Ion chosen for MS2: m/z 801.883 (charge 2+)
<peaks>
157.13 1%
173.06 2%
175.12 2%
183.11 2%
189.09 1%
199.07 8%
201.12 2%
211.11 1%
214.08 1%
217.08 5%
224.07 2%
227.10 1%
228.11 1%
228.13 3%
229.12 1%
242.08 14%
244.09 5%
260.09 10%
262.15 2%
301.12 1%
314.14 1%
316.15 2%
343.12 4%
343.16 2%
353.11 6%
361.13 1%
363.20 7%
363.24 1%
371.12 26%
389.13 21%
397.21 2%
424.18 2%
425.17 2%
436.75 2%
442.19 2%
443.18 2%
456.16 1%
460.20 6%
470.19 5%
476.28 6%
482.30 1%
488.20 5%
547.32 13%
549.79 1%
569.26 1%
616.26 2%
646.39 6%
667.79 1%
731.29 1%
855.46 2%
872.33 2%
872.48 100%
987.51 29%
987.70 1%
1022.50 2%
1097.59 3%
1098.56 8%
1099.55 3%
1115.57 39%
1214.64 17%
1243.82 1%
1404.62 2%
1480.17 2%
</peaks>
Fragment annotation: 173.06 is b2; 175.12 is y1; 189.09 is internal TS; 199.07 is internal SE-H2O; 201.12 is internal EV-CO; 211.11 is internal EV-H2O; 217.08 is internal SE; 227.10 is internal PE; 228.13 is internal VQ; 229.12 is internal EV; 242.08 is b3-H2O; 244.09 is internal QD; 260.09 is b3; 262.15 is y2; 316.15 is internal SEV; 343.16 is internal VQD; 361.13 is a4; 363.20 is y3; 371.12 is b4-H2O; 389.13 is b4; 397.21 is internal PEVA; 436.75 is y8^2; 460.20 is a5; 470.19 is b5-H2O; 476.28 is y4; 488.20 is b5; 547.32 is y5; 616.26 is b6; 646.39 is y6; 731.29 is b7; 855.46 is y8-NH3; 872.48 is y8; 987.51 is y9; 1115.57 is y10; 1214.64 is y11
Candidate: DGSEVQDPEVALTSR
Confidence in the match: near certain
PTMs: none; Elemental formula: C65H107N19O28; Calculated monoisotopic mass: 1601.7533 Da; Intensity explained: 86%; From protein: Peptidase C39-like domain-containing protein (B9G79_13360, A0A1Z3NAL1); Residues: 116-130

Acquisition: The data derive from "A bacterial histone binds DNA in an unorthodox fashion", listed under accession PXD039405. Conditions of this sample: organism: Bdellovibrio bacteriovorus; material: cells; extract: whole cell extract; method: Q Exactive, HCD, 120 min gradient. Protein cleavage by trypsin. Fragmentation by HCD.